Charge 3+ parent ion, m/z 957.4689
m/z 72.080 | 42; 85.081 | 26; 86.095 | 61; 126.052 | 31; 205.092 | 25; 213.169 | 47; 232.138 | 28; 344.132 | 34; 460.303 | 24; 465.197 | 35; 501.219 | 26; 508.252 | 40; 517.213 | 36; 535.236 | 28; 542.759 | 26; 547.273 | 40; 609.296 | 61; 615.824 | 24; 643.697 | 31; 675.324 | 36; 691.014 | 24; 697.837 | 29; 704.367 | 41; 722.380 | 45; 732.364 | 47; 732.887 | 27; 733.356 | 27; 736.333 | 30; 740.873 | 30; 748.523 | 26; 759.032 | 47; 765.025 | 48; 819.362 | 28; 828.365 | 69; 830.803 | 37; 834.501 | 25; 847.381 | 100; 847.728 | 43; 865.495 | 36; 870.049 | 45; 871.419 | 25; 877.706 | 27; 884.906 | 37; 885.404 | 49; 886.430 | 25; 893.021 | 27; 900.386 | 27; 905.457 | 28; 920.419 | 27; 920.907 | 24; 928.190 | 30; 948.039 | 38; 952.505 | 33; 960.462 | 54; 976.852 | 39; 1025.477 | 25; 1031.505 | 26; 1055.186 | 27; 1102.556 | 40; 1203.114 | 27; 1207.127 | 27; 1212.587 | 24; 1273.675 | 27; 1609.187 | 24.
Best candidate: GFGFVTLSSESEVEDAIAALDGQSLDGR (prob. 90%)
Modified residues: none
Molecular formula: C123H192N32O47
Monoisotopic mass: 2869.3618 Da
Mass error: +8.0 ppm
Intensity explained: 34%
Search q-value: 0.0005
Precursor neutral mass: 2869.385 Da
Assignments: 72.08 immonium V | 86.10 immonium L/I | 205.09 b2 | 232.14 y2 | 508.25 b5 | 542.76 y11-H2O^2 | 547.27 y5 | 609.30 b6 | 675.32 y6 | 704.37 b7-H2O | 722.38 b7 | 732.36 y7 | 847.38 y8 | 871.42 y17-NH3^2 | 960.46 y9 | 1025.48 b10 | 1031.51 y10 | 1102.56 y11

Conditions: Sample organism: Morus alba. Experimental condition: material: suspension culture cells; extract: total protein, phenol extraction, tryptic digest; time: 24 h. The protease here was trypsin. Setup: 6550 iFunnel Q-TOF LC/MS, CID.